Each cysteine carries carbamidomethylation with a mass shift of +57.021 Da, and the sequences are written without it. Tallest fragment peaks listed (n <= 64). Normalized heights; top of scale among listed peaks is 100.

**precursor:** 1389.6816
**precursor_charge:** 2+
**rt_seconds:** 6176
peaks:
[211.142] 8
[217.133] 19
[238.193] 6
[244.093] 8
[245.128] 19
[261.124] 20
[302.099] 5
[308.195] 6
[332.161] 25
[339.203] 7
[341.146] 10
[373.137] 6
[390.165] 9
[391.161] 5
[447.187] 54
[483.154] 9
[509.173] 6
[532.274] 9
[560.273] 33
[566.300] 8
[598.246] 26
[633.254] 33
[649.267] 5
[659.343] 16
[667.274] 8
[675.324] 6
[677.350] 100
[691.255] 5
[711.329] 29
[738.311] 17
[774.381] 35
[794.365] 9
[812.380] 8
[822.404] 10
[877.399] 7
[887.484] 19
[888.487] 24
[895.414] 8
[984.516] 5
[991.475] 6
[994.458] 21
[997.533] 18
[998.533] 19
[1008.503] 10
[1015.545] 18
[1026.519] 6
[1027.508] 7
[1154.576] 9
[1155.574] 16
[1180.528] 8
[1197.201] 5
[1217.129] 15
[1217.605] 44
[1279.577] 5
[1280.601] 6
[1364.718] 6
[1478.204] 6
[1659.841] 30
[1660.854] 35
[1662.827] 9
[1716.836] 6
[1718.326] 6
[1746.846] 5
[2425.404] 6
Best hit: DGYM[+15.9949]LAAPGGEGAEITTIQPLPFSDLV (prob. 0.60); else something else (prob. 0.40)
Neutral mass: 2777.349 Da
Peak annotations: {"244.093": "internal-GGE", "308.195": "internal-PLP", "332.161": "internal-M[+15.9949]LA", "339.203": "internal-IQP", "341.146": "internal-PGGE", "447.187": "internal-PFSD", "483.154": "b4", "560.273": "internal-PFSDL", "649.267": "b6-18", "659.343": "y6-18", "667.274": "b6", "677.350": "y6", "738.311": "b7", "887.484": "y8", "997.533": "y9-18", "998.533": "y9-18 iso1", "1015.545": "y9"}

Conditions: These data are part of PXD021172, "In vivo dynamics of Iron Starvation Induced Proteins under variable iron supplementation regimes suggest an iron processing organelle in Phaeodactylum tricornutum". This one is from Phaeodactylum tricornutum. Protease used: trypsin. These spectra were measured on Q Exactive Plus.